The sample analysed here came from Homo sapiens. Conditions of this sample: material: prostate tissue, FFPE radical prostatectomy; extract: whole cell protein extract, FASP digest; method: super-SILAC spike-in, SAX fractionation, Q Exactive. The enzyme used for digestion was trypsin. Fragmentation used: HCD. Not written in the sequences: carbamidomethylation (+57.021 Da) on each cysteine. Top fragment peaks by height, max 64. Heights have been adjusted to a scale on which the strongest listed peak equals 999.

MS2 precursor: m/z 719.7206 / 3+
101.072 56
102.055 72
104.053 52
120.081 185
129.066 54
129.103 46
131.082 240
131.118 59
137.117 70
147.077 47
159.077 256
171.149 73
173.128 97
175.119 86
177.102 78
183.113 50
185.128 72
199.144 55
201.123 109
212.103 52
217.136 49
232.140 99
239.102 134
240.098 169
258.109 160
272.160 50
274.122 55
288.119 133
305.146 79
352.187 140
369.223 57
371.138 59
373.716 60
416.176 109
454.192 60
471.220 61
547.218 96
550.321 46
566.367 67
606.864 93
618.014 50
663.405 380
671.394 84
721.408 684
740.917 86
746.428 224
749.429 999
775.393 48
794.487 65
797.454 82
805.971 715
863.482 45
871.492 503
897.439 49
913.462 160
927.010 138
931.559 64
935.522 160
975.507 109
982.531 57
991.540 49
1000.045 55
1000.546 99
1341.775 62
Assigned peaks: y1 at 175.119 | y2 at 232.140 | y10^2+ at 550.321 | y11^2+ at 606.864 | y12^2+ at 663.405 | y14^2+ at 749.429 | y15^2+ at 805.971 | y16^2+ at 871.492 | y17^2+ at 935.522 | y18^2+ at 1000.045 | b2 at 159.077 | b3 at 288.119 | b4 at 416.176 | b5 at 547.218 | y14-NH3^2+ at 740.917 | y15-NH3^2+ at 797.454 | y17-NH3^2+ at 927.010 | a2 at 131.082 | int. EQ-H2O at 240.098 | int. EQ at 258.109 | Q immonium at 101.072 | E immonium at 102.055 | M immonium at 104.053 | y18^2+ iso1 at 1000.546
Candidate: SAEQMIGDIINLGLKGREGR
How sure: 99%
Modifications: none | Elemental formula: C90H157N29O30S | Protein: Synemin (SYNM, O15061) | Taxon: Homo sapiens